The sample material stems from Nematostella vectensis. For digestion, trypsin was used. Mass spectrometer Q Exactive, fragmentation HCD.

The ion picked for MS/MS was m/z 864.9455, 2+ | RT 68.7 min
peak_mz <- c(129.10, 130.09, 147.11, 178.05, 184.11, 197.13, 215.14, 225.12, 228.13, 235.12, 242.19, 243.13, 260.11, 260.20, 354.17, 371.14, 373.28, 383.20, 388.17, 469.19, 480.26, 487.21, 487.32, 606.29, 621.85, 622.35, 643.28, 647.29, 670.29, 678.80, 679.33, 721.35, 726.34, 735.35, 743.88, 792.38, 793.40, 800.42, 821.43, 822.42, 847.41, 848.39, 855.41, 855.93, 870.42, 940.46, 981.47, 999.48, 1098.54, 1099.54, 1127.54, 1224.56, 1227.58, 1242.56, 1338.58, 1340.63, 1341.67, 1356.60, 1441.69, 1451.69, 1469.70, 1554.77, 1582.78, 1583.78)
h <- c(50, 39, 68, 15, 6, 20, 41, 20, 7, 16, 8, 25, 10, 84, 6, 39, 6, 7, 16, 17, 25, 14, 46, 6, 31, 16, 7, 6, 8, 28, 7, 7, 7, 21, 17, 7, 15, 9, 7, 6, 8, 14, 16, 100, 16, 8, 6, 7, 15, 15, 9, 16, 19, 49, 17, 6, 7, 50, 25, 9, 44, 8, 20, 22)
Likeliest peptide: ELEDINREQDNILK (0.99)
Formula: C72H121N21O28; Calculated mass: 1727.8690 Da; Precursor mass error: +4.3 ppm; Species: Nematostella vectensis; Observed mass: 1727.876 Da; Stretches of unproven order: E3-D4, I5-E8
Interpreted peaks: 147.11 is y1 +K, 260.20 is y2 +L, 373.28 is y3 +I, 487.32 is y4 +N, 621.85 is y10++, 743.88 is y12++ +ED, 800.42 is y13++ +L, 243.13 is b2 +EL, 487.21 is b4 +ED, 999.48 is b8, 1127.54 is b9 +Q, 1242.56 is b10 +D, 1356.60 is b11 +N, 678.80 is b11++, 1469.70 is b12 +I, 735.35 is b12++, 1582.78 is b13 +L, 129.10 is y1-H2O, 130.09 is y1-NH3, 242.19 is y2-H2O, 225.12 is b2-H2O, 354.17 is b3-H2O, 469.19 is b4-H2O, 981.47 is b8-H2O, 1224.56 is b10-H2O, 1338.58 is b11-H2O, 670.29 is b11-NH3++, 1451.69 is b12-H2O, 726.34 is b12-H2O++, 215.14 is a2, 1099.54 is a9, 1441.69 is a12, 1554.77 is a13, 855.93 is precursor-H2O++, 228.13 is IN internal, 1583.78 is b13 isotope